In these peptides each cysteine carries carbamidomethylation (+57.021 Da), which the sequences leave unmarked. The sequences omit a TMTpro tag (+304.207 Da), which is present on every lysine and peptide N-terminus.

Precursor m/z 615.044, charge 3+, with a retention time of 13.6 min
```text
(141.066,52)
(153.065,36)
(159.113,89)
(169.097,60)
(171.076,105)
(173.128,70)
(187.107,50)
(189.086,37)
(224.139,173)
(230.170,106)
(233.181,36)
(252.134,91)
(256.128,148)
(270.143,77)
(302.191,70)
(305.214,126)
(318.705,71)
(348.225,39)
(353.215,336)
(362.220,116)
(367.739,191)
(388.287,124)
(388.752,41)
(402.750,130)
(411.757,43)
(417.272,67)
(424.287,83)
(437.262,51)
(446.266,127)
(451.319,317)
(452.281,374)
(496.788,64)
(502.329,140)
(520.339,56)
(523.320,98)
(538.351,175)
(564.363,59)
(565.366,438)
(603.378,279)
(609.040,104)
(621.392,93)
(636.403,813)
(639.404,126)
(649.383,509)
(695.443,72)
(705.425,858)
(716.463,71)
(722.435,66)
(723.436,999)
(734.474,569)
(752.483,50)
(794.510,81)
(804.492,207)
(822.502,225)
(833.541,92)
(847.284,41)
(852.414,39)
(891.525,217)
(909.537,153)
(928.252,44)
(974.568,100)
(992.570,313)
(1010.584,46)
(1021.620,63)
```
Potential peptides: not identified
Precursor neutral mass: 1842.110 Da

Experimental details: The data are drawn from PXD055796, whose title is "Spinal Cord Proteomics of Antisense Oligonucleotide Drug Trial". organism=Homo sapiens. Experimental condition: run type: fraction series; material: spinal cord tissue; extract: high-pH reversed-phase peptide fraction; fraction: 55. The protein sample was treated with trypsin for digestion. Precursors were fragmented using HCD; instrument: Orbitrap Astral.